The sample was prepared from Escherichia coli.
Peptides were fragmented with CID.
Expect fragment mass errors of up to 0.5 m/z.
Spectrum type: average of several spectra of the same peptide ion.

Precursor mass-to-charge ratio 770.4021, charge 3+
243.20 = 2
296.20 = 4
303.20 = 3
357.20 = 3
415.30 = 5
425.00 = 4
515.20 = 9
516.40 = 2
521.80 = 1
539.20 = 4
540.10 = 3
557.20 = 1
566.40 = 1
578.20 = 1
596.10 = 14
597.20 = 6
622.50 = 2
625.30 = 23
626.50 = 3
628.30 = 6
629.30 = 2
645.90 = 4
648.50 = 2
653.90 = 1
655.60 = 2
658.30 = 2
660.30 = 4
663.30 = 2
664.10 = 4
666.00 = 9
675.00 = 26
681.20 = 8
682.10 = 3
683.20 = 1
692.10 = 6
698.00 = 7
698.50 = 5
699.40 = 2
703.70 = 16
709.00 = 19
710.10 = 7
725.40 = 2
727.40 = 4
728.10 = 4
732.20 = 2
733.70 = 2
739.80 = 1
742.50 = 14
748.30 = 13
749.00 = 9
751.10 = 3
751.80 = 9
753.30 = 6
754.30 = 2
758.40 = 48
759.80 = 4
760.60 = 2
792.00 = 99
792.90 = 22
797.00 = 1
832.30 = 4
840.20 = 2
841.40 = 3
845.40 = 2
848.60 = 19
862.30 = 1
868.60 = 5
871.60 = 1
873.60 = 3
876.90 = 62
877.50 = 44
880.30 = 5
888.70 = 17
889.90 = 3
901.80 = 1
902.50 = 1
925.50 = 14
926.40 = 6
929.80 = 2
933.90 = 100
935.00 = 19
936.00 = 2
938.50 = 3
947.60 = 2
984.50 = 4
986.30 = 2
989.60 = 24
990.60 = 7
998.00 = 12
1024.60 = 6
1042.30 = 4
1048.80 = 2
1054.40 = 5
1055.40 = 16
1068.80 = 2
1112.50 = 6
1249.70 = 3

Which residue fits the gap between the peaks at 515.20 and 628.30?
The distance between the peaks is 113.10, which fits the residue mass of leucine or isoleucine (L/I), 113.08.

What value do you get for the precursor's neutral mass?
The neutral mass is 2308.184 Da, from (m/z − 1.00728) × 3.

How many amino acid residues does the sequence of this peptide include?
20 residues.

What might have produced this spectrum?
EALENGISM[Oxidation]VHQELNLVLQR
Conf.: near certain, 99%

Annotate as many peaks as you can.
{"933.90": "y16^2", "792.00": "y13^2", "876.90": "y15^2", "675.00": "y11^2", "989.60": "y17-H2O^2", "625.30": "y10^2", "848.60": "y14^2", "1055.40": "y18^2", "703.70": "y18^3", "742.50": "y6", "748.30": "y12^2", "515.20": "y4", "666.00": "y11-H2O^2 or y17^3", "1112.50": "y9", "628.30": "y5", "727.40": "b7", "984.50": "y8", "539.20": "b5-H2O", "296.20": "b3-H2O", "841.40": "b15^2", "1249.70": "y10", "303.20": "y2", "629.30": "y5+i", "947.60": "b17^2", "725.40": "y6-NH3"}

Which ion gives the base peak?
At m/z 933.90 the ion is y16^2, which denotes the last 16 residues (NGISMVHQELNLVLQR), charge 2+.

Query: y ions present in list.
y2, y4, y5, y6, y8, y9, y10, y11, y12, y13, y14, y15, y16 and y18.